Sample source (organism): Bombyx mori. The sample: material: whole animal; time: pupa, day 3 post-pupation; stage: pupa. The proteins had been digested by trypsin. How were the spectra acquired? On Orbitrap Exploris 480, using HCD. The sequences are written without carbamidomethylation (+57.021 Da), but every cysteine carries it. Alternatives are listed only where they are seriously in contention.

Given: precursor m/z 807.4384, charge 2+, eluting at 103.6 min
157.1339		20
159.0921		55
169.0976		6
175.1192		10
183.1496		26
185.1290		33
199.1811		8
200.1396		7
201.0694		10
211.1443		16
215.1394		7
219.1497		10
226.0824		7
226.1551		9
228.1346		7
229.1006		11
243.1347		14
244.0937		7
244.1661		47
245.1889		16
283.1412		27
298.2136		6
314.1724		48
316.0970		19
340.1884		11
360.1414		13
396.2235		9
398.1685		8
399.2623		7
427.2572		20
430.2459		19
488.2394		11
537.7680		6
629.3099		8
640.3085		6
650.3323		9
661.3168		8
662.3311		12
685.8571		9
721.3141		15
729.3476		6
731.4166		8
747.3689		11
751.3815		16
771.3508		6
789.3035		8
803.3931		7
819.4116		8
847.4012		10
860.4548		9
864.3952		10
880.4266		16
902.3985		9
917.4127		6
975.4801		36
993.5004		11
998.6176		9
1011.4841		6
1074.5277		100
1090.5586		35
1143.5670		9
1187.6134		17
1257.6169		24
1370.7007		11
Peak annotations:
- a2, 157.1339
- y1, 175.1192
- b2, 185.1290
- b3, 314.1724
- a4, 399.2623
- b4, 427.2572
- y9^2, 537.7680
- y5, 662.3311
- y7, 864.3952
- y9, 1074.5277
- y10, 1187.6134
Candidates:
#1 ALEILPISDEMVQR (confidence 90%)
Calculated monoisotopic mass: 1612.8494 Da; Precursor mass error: +7.9 ppm